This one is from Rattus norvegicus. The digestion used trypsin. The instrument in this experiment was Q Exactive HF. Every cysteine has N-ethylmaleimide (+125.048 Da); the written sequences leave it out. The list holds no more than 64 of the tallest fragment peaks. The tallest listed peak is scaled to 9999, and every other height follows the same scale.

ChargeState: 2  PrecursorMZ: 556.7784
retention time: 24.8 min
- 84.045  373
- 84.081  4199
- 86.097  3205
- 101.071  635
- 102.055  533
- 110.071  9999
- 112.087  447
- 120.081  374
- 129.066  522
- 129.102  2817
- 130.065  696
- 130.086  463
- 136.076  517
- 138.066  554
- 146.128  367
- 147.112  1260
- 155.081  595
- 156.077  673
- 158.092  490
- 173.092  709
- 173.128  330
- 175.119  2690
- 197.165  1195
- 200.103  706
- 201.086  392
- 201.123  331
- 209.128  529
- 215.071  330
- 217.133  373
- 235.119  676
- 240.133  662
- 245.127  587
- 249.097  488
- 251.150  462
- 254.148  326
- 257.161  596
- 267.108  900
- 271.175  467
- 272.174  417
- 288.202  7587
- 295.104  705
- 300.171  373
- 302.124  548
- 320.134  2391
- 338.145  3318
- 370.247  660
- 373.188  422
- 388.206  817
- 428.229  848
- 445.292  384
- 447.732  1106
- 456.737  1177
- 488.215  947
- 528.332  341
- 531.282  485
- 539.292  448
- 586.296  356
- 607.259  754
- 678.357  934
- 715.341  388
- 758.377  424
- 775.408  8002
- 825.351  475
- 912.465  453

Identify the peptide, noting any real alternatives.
{"AEHPFQDLR": "very high"}

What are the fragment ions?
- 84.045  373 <immonium E-H2O>
- 84.081  4199 <unknown>
- 86.097  3205 <immonium L/I>
- 101.071  635 <immonium Q>
- 102.055  533 <immonium E>
- 110.071  9999 <immonium H>
- 112.087  447 <immonium R-NH3>
- 120.081  374 <immonium F>
- 129.066  522 <unknown>
- 129.102  2817 <unknown>
- 130.065  696 <unknown>
- 130.086  463 <unknown>
- 136.076  517 <unknown>
- 138.066  554 <unknown>
- 146.128  367 <unknown>
- 147.112  1260 <unknown>
- 155.081  595 <unknown>
- 156.077  673 <unknown>
- 158.092  490 <y1-NH3>
- 173.092  709 <a2>
- 173.128  330 <unknown>
- 175.119  2690 <y1>
- 197.165  1195 <unknown>
- 200.103  706 <unknown>
- 201.086  392 <b2>
- 201.123  331 <unknown>
- 209.128  529 <unknown>
- 215.071  330 <unknown>
- 217.133  373 <int(PF-CO)>
- 235.119  676 <int(HP)>
- 240.133  662 <unknown>
- 245.127  587 <int(PF)>
- 249.097  488 <int(EH-H2O)>
- 251.150  462 <unknown>
- 254.148  326 <unknown>
- 257.161  596 <unknown>
- 267.108  900 <int(EH)>
- 271.175  467 <y2-NH3>
- 272.174  417 <unknown>
- 288.202  7587 <y2>
- 295.104  705 <unknown>
- 300.171  373 <unknown>
- 302.124  548 <unknown>
- 320.134  2391 <b3-H2O>
- 338.145  3318 <b3>
- 370.247  660 <unknown>
- 373.188  422 <int(PFQ)>
- 388.206  817 <y6(2+)>
- 428.229  848 <unknown>
- 445.292  384 <unknown>
- 447.732  1106 <y7-H2O(2+)>
- 456.737  1177 <y7(2+)>
- 488.215  947 <int(PFQD)>
- 528.332  341 <unknown>
- 531.282  485 <y4>
- 539.292  448 <unknown>
- 586.296  356 <unknown>
- 607.259  754 <unknown>
- 678.357  934 <y5>
- 715.341  388 <unknown>
- 758.377  424 <y6-NH3>
- 775.408  8002 <y6>
- 825.351  475 <b7>
- 912.465  453 <y7>

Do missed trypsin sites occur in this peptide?
No, none.